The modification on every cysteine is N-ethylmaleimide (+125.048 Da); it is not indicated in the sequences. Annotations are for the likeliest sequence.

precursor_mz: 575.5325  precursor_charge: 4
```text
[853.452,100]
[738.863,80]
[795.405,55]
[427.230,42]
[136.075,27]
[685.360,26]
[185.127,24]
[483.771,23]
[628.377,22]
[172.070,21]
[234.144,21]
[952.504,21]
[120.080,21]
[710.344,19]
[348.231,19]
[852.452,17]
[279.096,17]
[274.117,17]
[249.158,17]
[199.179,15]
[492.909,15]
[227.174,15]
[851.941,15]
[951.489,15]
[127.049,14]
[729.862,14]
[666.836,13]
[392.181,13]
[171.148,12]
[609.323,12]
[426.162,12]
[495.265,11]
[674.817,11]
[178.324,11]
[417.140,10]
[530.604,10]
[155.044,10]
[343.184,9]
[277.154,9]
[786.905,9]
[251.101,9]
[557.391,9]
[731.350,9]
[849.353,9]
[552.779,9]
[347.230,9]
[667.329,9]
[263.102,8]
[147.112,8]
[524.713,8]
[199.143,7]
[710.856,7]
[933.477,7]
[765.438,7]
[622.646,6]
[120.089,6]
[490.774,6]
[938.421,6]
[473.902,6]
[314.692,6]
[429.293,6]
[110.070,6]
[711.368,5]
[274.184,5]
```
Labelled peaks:
  147.112 y1+ +K
  628.377 y5+
  314.692 y5++
  765.438 y6+ +H
  852.452 y7+ +S
  495.265 y8++ +H
  552.779 y9++ +D
  609.323 y10++ +I
  666.836 y11++ +D
  710.344 y12++ +S
  473.902 y12+++
  738.863 y13++ +G
  492.909 y13+++
  795.405 y14++ +L
  530.604 y14+++
  851.941 y15++ +L
  933.477 y16++ +Y
  622.646 y16+++
  172.070 b2+ +GN
  729.862 y13-H2O++
  155.044 b2-NH3+
  417.140 b4-NH3+
  199.179 internal LL-CO
  227.174 internal LL
  249.158 internal YL-CO
  251.101 internal DY-CO
  263.102 internal FD
  277.154 internal YL
  279.096 internal DY
  392.181 internal DYL
  426.162 internal FDY
  110.070 H immonium
  120.080 F immonium
  136.075 Y immonium
Peptide call: GNFDYLLGSDIDHSHPEVRK (confident)
Elemental formula: C101H151N29O33; Precursor error: -0.9 ppm; Cleavages seen: 14 of 19

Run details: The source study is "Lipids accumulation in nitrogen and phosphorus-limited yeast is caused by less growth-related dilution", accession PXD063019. Species listed for the study: Yarrowia lipolytica and Rhodotorula toruloides. The protein sample was treated with trypsin for digestion. Fragmentation: HCD.